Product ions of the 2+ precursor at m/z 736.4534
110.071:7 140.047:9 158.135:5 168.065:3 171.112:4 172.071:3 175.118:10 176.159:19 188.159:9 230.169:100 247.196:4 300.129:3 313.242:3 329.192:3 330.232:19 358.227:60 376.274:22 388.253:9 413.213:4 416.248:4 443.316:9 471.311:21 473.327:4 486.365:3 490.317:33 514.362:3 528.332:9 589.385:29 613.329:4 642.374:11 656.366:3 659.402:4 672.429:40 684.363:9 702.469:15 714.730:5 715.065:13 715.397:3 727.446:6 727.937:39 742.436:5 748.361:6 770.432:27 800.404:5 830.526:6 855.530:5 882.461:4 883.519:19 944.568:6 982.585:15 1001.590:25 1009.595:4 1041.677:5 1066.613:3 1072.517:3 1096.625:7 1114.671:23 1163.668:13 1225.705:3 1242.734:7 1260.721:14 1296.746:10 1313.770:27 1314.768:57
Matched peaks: 376.27 -> y1 +K[TMT6plex] | 490.32 -> y2 +N | 589.39 -> y3 +V | 702.47 -> y4 +I | 830.53 -> y5 +Q | 944.57 -> y6 +N | 1001.59 -> y7 +G | 1114.67 -> y8 +I | 358.23 -> b1 +[TMT6plex]-Q | 471.31 -> b2 +I | 528.33 -> b3 +G | 642.37 -> b4 +N | 770.43 -> b5 +Q | 883.52 -> b6 +I | 982.59 -> b7 +V | 1096.63 -> b8 +N | 330.23 -> a1 | 443.32 -> a2 | 742.44 -> a5 | 727.45 -> precursor-H2O 2+ | 727.94 -> precursor-NH3 2+ | 171.11 -> IG internal | 172.07 -> GN internal | 300.13 -> GNQ internal | 413.21 -> IGNQ internal | 230.17 -> tag ion
Ranked matches: {"[TMT6plex]-QIGNQIVNK[TMT6plex]": "99%"}
Mods: a TMT 6/10/11-plex tag on the N-terminus and a TMT 6/10/11-plex tag on K9 | Precursor mass error: -0.1 ppm | Intensity explained: 60% | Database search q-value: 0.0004 | Residues whose order the peaks leave open: none

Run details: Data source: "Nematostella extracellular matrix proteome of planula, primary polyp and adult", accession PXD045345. The specimen is from Nematostella vectensis. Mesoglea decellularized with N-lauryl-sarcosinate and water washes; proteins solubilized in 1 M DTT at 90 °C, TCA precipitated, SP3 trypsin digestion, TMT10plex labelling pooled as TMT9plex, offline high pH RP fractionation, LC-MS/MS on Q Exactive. The sample: material: decellularized mesoglea (extracellular matrix). The sample was digested using trypsin. Instrument for these spectra: Q Exactive.